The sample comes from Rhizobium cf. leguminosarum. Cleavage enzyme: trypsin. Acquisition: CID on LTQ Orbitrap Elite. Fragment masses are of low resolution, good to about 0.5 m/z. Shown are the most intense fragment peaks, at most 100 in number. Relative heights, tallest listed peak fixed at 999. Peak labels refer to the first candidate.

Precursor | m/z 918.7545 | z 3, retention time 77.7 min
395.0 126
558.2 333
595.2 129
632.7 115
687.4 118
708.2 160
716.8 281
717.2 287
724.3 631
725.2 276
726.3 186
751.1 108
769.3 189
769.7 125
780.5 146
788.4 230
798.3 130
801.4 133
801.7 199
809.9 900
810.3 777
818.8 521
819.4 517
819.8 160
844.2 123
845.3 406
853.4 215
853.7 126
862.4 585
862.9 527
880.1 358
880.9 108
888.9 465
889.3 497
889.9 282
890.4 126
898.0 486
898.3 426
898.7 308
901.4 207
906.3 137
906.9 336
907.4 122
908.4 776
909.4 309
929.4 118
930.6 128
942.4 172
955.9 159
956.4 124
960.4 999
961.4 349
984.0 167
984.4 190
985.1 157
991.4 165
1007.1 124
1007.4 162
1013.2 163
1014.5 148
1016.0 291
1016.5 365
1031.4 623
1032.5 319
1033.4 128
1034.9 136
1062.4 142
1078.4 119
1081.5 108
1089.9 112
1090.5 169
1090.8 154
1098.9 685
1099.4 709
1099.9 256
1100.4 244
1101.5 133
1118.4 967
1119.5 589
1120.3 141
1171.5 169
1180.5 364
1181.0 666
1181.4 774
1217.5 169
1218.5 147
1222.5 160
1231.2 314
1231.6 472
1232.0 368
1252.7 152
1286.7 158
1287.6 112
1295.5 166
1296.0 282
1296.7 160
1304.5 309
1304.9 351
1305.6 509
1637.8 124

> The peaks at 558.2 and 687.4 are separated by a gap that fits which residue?
The gap equals 129.2 and corresponds to glutamate (E), which has a residue mass of 129.0.

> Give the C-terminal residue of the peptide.
It is lysine (K).

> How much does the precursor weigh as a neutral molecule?
The neutral mass is 2753.242 Da, from (m/z − 1.00728) × 3.

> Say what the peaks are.
y4+ 558.2
y5+ 687.4
y6+ 788.4
y7+ 845.3
y8+ 960.4
y9+ 1031.4
y10+ 1118.4
y11+ 1217.5
y12+ 1304.5
y19++ 1016.0
b6+ 595.2
b7+ 724.3
b10+ 991.4
b11+ 1062.4
b13++ 632.7
b15++ 769.3
b16++ 818.8
b17++ 862.4
b18++ 898.0
b19++ 955.9
b20++ 984.4
b21++ 1034.9
b22++ 1099.4
b23++ 1180.5
b24++ 1231.2
b25++ 1304.9
y8-H2O+ 942.4
y19-H2O++ 1007.1
b14-H2O++ 716.8
b17-H2O++ 853.4
b22-H2O++ 1089.9
b23-H2O++ 1171.5
b25-H2O++ 1295.5
b7+ M+1 725.2
y8+ M+1 961.4
y9+ M+1 1032.5
y10+ M+1 1119.5
y11+ M+1 1218.5

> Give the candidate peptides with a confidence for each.
HGGTEIEPGLADSWSVSADGTEYTFK 99%

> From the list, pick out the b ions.
b6, b7, b10, b11, b13, b15, b16, b17, b18, b19, b20, b21, b22, b23, b24 and b25.

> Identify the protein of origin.
Peptide ABC transporter substrate-binding protein (A4U53_34035, A0A179BC53, Rhizobium leguminosarum), residues 64 to 89 (shared; other genes: 13).

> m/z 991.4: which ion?
The identity of the m/z 991.4 peak is b10+: the first 10 residues (HGGTEIEPGL), charge 1+.

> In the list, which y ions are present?
y4, y5, y6, y7, y8, y9, y10, y11, y12 and y19.